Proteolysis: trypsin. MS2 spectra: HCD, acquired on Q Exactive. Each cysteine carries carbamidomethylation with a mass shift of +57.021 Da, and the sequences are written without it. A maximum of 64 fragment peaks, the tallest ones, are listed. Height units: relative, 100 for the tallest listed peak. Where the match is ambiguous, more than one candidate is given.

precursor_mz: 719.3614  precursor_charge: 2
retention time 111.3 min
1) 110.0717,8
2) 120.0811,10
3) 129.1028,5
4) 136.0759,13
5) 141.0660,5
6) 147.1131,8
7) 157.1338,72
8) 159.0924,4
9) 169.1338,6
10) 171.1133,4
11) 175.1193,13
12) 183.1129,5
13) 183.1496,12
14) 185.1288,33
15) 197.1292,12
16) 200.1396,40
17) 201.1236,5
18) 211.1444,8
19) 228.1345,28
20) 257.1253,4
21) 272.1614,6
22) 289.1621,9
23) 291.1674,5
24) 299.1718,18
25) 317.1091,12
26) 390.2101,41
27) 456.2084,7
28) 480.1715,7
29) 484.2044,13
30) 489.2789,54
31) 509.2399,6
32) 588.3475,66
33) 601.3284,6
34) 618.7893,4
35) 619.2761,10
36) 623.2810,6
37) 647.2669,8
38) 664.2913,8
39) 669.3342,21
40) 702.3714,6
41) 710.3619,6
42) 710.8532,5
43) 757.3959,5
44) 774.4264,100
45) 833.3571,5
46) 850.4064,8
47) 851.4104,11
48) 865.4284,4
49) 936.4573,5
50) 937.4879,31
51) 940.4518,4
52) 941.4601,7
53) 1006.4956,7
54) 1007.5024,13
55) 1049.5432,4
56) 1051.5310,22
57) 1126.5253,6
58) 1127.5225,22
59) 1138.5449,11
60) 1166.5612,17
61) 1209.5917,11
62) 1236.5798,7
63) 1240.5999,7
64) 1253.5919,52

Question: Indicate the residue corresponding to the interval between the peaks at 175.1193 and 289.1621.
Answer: Taking the difference yields 114.0428, in agreement with asparagine (N), residue mass 114.0429.

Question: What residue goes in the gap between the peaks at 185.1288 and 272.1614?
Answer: A residue mass of 87.0320, that of serine (S), matches the observed gap of 87.0326.

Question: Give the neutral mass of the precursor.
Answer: It comes to 1436.708 Da, via (m/z − 1.00728) × 2.

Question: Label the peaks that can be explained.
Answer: 175.1193 y1 +R | 289.1621 y2 +N | 390.2101 y3 +T | 489.2789 y4 +V | 588.3475 y5 +V | 774.4264 y6 +W | 937.4879 y7 +Y | 1051.5310 y8 +N | 1166.5612 y9 +D | 1253.5919 y10 +S | 185.1288 b2 +AL | 272.1614 b3 +S | 664.2913 b6 +DNY | 757.3959 y6-NH3 | 618.7893 y10-NH3++ | 484.2044 b5-NH3 | 647.2669 b6-NH3 | 157.1338 a2 | 710.3619 precursor-H2O++ | 710.8532 precursor-NH3++ | 183.1129 LS-H2O internal | 201.1236 LS internal | 317.1091 SDN internal | 480.1715 SDNY internal | 136.0759 imm(Y) | 159.0924 imm(W)

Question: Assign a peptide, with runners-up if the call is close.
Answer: ALSDNYWVVTNR
Confidence: high, 99%